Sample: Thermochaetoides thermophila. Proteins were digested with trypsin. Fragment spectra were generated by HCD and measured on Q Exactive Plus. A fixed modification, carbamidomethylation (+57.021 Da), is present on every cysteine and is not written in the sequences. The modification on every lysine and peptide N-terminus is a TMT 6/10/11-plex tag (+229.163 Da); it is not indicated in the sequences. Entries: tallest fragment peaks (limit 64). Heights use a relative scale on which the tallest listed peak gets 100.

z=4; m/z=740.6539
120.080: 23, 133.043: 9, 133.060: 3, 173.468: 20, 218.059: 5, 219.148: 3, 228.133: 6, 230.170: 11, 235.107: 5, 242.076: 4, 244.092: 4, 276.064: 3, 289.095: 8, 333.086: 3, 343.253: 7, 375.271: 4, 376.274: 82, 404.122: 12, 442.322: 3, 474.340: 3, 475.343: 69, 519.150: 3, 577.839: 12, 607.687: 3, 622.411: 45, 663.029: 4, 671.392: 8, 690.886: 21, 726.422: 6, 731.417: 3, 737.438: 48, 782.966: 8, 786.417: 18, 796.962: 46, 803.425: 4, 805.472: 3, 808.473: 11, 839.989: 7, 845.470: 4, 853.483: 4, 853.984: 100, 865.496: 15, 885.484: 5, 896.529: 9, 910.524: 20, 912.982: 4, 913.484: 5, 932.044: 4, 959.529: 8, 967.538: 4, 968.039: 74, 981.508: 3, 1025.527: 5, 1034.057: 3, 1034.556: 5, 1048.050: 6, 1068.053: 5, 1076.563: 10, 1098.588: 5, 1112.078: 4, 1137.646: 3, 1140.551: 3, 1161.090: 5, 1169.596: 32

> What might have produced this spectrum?
IVNDDVLRPEVLNLDCGADFVK - confident, 99%

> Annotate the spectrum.
120.080 imm(F), 133.043 imm(C(cam)), 218.059 internal CG, 228.133 internal LN, 230.170 intact tag, 244.092 internal GAD, 276.064 internal DC, 289.095 internal CGA, 333.086 internal DCG, 343.253 b1, 376.274 y1, 404.122 internal DCGA, 442.322 b2, 475.343 y2, 577.839 b8++, 622.411 y3, 671.392 b4, 690.886 b10++, 731.417 b11-H2O++, 737.438 y4, 786.417 b5, 796.962 b12++, 808.473 y5, 845.470 b13-NH3++, 853.984 b13++, 865.496 y6, 885.484 b6, 910.524 b14++, 959.529 b15-NH3++, 968.039 b15++, 981.508 y15++, 1025.527 y7, 1048.050 b16++, 1068.053 b17-NH3++, 1076.563 b17++, 1112.078 b18++, 1137.646 b8-NH3, 1140.551 y8, 1161.090 b19-NH3++, 1169.596 b19++

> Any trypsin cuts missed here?
No.

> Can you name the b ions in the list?
b1, b2, b4, b5, b6, b8, b10, b12, b13, b14, b15, b16, b17, b18 and b19.

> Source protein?
Phosphoacetylglucosamine mutase (CTHT_0052760, G0SDR9, Chaetomium thermophilum), residues 245 to 266.